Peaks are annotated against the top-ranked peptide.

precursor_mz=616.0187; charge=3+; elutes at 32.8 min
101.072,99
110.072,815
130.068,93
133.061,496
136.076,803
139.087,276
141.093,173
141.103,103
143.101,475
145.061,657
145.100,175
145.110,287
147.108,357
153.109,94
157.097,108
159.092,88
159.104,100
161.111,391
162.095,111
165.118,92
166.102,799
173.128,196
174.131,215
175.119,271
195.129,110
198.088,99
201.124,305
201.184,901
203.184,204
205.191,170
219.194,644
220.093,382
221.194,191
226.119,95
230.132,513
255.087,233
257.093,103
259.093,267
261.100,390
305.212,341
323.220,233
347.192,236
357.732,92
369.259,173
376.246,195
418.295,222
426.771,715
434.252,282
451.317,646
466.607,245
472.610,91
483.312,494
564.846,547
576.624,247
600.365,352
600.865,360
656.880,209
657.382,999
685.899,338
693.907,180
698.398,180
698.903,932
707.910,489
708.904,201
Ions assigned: 133.06 [y2], 220.09 [y3], 369.26 [b1++], 426.77 [b2++], 483.31 [b3++], 564.85 [b4++], 600.37 [b5++], 657.38 [b6++], 707.91 [b7++], 698.90 [b7-H2O++], 136.08 [Y immonium], 305.21 [whole tag], 600.87 [b5++ M+1]
Call: (itraq8)-K(itraq8)DLYANTVLSGG
Confidence: 99%
PTMs: an iTRAQ 8-plex tag on the N-terminus and an iTRAQ 8-plex tag on K1; Chemical formula: C68[13C]14H136N20[15N]2O25; Calculated monoisotopic mass: 1845.0457 Da; Precursor error: -6.2 ppm; Matched intensity: 34%; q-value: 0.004; Measured neutral mass: 1845.034 Da; Termini: one end was not made by the enzyme; Residues whose order the peaks leave open: V8-L9

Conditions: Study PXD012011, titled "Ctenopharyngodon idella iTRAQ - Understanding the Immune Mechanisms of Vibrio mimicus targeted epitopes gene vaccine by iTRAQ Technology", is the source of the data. The sample under study is from Ctenopharyngodon idella. The proteins had been digested by trypsin. The spectra were recorded on Q Exactive.